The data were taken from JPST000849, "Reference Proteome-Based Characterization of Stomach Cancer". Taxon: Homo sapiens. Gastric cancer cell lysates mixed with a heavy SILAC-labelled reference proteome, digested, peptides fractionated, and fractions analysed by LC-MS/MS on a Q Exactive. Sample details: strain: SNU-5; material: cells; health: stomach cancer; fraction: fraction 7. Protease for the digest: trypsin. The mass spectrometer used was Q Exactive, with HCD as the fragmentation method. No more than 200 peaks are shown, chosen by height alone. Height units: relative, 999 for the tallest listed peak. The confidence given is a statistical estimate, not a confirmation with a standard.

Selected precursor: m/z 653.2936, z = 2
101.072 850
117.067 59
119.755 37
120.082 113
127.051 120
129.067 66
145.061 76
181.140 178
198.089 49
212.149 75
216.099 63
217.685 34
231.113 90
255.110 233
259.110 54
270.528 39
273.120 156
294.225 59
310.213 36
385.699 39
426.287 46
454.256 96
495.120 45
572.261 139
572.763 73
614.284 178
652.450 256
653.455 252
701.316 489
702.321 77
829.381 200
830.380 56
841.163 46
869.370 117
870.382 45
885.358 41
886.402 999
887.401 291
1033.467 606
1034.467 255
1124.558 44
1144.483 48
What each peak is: 181.140 y1; 294.225 y2; 454.256 y3; 614.284 y4; 701.316 y5; 829.381 y6; 886.402 y7; 1033.467 y8; 145.061 b2; 273.120 b3; 869.370 y7-NH3; 572.261 y9-H2O 2+; 127.051 b2-H2O; 255.110 b3-H2O; 117.067 a2; 198.089 internal SQ-H2O; 216.099 internal SQ; 101.072 immonium Q; 120.082 immonium F; 572.763 y9-H2O 2+ 13C; 702.321 y5 13C; 830.380 y6 13C; 887.401 y7 13C; 1034.467 y8 13C
Call: GSQFGQSC(+57.02)C(+57.02)LR(+6.02)
Certainty: confident, 99%
PTMs: carbamidomethylation on C8, carbamidomethylation on C9 and a heavy SILAC label on R11; Molecular formula: C45[13C]6H82N18O18S2; Precursor mass error: +2.2 ppm; Explained intensity: 81%; Cleavages seen: 9 of 10; From protein: Bifunctional glutamate/proline--tRNA ligase (EPRS1, P07814); Organism: Homo sapiens; Observed mass: 1304.573 Da; Residues whose order the peaks leave open: G1-S2